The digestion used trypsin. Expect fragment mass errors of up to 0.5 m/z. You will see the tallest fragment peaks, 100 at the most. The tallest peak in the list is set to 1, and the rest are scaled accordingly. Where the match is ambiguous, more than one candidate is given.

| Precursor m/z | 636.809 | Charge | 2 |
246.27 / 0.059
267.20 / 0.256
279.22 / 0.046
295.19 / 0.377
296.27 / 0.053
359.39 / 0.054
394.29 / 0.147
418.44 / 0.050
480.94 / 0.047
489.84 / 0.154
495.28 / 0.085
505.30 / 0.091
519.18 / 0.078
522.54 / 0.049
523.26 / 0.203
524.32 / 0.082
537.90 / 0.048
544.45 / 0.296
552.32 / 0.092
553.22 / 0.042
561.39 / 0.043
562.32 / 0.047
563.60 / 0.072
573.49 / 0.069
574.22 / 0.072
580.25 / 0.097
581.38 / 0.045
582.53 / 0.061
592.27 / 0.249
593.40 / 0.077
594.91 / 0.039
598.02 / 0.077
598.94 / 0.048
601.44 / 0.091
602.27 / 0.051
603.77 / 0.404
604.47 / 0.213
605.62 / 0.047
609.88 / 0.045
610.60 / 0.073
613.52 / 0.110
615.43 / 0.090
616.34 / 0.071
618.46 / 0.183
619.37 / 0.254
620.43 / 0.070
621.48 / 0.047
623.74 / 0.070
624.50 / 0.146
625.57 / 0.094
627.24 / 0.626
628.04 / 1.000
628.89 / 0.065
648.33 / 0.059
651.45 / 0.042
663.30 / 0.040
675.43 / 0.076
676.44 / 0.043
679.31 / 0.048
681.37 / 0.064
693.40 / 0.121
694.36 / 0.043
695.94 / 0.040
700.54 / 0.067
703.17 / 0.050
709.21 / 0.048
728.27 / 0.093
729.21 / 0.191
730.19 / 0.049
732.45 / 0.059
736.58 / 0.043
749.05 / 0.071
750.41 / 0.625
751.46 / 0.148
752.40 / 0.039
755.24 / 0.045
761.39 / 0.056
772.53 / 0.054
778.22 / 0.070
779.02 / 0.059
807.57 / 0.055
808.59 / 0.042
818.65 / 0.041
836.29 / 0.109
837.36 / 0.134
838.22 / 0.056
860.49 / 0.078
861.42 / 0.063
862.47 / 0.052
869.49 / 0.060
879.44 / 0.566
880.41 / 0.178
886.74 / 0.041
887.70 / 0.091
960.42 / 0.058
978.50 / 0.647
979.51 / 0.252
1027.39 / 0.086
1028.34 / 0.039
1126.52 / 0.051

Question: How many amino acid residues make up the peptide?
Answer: The peptide is 12 residues long.

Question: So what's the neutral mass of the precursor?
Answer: Evaluating 2 × (m/z − 1.00728) gives 1271.603 Da.

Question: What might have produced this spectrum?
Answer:
- FFVEGTSSGDVK - 99%

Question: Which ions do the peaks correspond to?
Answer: 246.27 is y2 | 592.27 is y6 | 693.40 is y7 | 750.41 is y8 | 879.44 is y9 | 978.50 is y10 | 489.84 is y10^2+ | 295.19 is b2 | 394.29 is b3 | 523.26 is b4 | 580.25 is b5 | 681.37 is b6 | 1027.39 is b10 | 1126.52 is b11 | 675.43 is y7-H2O | 732.45 is y8-H2O | 562.32 is b5-H2O | 663.30 is b6-H2O | 837.36 is b8-H2O | 267.20 is a2 | 495.28 is a4 | 552.32 is a5 | 505.30 is y5 or b4-H2O | 628.04 is precursor-H2O^2+ | 524.32 is b4 M+1 | 581.38 is b5 M+1 | 593.40 is y6 M+1 | 694.36 is y7 M+1 | 751.46 is y8 M+1 | 838.22 is b8-H2O M+1 | 880.41 is y9 M+1 | 979.51 is y10 M+1 | 1028.34 is b10 M+1

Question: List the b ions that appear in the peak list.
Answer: b2, b3, b4, b5, b6, b10 and b11.

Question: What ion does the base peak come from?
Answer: The m/z 628.04 peak is precursor-H2O^2+, meaning the whole peptide after loss of water.